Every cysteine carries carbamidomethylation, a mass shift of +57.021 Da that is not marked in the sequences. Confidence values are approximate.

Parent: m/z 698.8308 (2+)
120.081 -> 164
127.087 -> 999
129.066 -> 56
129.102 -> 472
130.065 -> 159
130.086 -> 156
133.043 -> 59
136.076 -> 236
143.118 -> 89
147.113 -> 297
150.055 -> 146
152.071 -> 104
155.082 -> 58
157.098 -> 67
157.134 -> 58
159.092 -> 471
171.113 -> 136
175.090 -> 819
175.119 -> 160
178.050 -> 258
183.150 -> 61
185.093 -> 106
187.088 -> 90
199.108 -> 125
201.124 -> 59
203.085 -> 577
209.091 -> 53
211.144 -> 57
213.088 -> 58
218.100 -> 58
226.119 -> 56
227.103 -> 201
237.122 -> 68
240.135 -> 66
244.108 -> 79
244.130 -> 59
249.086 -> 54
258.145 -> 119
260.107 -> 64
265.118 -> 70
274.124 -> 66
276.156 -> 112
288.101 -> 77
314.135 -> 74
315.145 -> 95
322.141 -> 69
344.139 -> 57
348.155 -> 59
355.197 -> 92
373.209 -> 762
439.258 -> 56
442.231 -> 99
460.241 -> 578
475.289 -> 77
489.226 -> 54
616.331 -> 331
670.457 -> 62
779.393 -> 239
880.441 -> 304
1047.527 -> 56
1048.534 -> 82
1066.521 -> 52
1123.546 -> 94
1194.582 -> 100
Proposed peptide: AMAGWTYGVSPEK 99%
PTMs: none | Monoisotopic mass: 1395.6493 Da | Bonds covered: 10 of 12 | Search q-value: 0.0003 | Observed mass: 1395.647 Da | Residues whose order the peaks leave open: A1-M2, G8-V9
Fragment annotation: 129.066 is AG internal, 129.102 is y1-H2O+, 130.086 is y1-NH3+, 136.076 is immonium Y, 147.113 is y1+, 157.098 is GV internal, 159.092 is immonium W, 175.090 is a2+, 185.093 is SP internal, 199.108 is PE-CO internal, 203.085 is b2+, 209.091 is PE-H2O internal, 226.119 is GVS-H2O internal, 227.103 is PE internal, 237.122 is TY-CO internal, 244.108 is GW internal, 244.130 is GVS internal, 258.145 is y2-H2O+, 260.107 is MAG internal, 265.118 is TY internal, 274.124 is b3+, 276.156 is y2+, 314.135 is SPE internal, 315.145 is AGW internal, 322.141 is TYG internal, 355.197 is y3-H2O+, 373.209 is y3+, 442.231 is y4-H2O+, 460.241 is y4+, 616.331 is y6+, 779.393 is y7+, 880.441 is y8+, 1066.521 is y9+, 1123.546 is y10+, 1194.582 is y11+

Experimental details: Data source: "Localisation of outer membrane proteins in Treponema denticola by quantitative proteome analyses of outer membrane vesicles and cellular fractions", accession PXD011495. Sampled organism(s): Treponema denticola ATCC 35405. Experimental condition: strain: ATCC 35405. The protease used was trypsin. Instrument and fragmentation method: Q Exactive, HCD.